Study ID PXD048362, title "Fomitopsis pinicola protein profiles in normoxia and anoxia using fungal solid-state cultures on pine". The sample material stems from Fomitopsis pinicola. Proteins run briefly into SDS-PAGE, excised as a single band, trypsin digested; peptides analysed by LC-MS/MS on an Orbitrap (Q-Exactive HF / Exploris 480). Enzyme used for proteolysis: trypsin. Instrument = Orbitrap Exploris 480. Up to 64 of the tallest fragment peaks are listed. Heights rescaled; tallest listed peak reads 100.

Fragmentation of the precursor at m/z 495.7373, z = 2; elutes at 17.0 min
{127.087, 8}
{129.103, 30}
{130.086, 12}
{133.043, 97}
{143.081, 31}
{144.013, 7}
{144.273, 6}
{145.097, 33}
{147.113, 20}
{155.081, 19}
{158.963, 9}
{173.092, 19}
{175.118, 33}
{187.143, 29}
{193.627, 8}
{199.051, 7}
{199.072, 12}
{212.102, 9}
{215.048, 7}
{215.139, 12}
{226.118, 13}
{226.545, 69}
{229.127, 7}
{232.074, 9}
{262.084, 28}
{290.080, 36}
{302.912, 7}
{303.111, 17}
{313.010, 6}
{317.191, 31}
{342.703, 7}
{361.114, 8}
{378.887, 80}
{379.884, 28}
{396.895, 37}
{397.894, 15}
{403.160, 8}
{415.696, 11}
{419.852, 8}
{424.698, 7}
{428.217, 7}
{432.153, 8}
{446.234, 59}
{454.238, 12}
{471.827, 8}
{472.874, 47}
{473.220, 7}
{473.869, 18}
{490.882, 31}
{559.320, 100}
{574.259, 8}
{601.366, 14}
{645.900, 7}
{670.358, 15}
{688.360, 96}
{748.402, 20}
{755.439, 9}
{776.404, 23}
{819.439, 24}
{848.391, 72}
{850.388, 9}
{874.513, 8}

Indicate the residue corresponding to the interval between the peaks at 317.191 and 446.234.
Gap of 129.043 observed, consistent with residue mass 129.043 for glutamate (E).

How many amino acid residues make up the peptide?
Residue count: 9.

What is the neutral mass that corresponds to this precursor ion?
Applying (m/z − 1.00728) × 2 yields 989.460 Da.

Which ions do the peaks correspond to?
C(cam) immonium = 133.04, b2 = 143.08, y1 = 175.12, y2-NH3 = 229.13, b3 = 303.11, y3 = 317.19, internal AC[Carbamidomethyl]E = 361.11, internal C[Carbamidomethyl]EI = 403.16, y7-H2O++ = 415.70, y7++ = 424.70, b4 = 432.15, y4 = 446.23, y5 = 559.32, y6 = 688.36, y7 = 848.39

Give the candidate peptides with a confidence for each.
* AAC[Carbamidomethyl]EIEAAR (secure, 99%)

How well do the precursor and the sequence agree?
Taking 495.7373 as the calculated m/z, the error equals 0.0 ppm.

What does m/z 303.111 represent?
That peak, m/z 303.111, is b3: the first 3 residues (AAC), charge 1+.